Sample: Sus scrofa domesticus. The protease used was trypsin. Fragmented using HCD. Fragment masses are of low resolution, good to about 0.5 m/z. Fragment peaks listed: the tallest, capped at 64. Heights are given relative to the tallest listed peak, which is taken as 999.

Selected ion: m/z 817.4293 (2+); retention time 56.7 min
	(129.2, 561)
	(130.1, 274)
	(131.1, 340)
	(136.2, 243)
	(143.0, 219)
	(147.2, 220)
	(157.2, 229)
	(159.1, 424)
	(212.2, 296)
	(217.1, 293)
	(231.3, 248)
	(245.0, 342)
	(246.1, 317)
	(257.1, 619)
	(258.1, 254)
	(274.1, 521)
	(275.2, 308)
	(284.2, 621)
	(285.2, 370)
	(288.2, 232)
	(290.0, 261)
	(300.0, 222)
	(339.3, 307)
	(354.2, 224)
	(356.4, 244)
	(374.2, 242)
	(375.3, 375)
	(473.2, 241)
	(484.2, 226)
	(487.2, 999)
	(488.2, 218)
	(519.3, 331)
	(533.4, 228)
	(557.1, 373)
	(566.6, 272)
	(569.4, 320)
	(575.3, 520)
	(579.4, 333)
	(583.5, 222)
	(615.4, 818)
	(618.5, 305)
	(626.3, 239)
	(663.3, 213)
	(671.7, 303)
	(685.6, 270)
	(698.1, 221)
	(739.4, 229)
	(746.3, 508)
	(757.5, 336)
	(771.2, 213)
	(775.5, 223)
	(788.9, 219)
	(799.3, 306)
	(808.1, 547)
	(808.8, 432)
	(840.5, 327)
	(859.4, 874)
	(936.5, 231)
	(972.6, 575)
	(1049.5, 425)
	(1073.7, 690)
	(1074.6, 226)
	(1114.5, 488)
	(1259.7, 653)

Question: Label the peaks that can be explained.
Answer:
147.2 y1
159.1 Imm-W
257.1 y2-H2O
274.1 b2
275.2 y2
374.2 y6^2+
487.2 y4
488.2 y4 M+1
615.4 y5
746.3 y6
775.5 b6
808.1 precursor-H2O^2+
859.4 y7
972.6 y8
1073.7 y9
1074.6 y9 M+1
1259.7 y10

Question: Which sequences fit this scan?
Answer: LC[Carbamidomethyl]TWTILMKPDQK, 0.99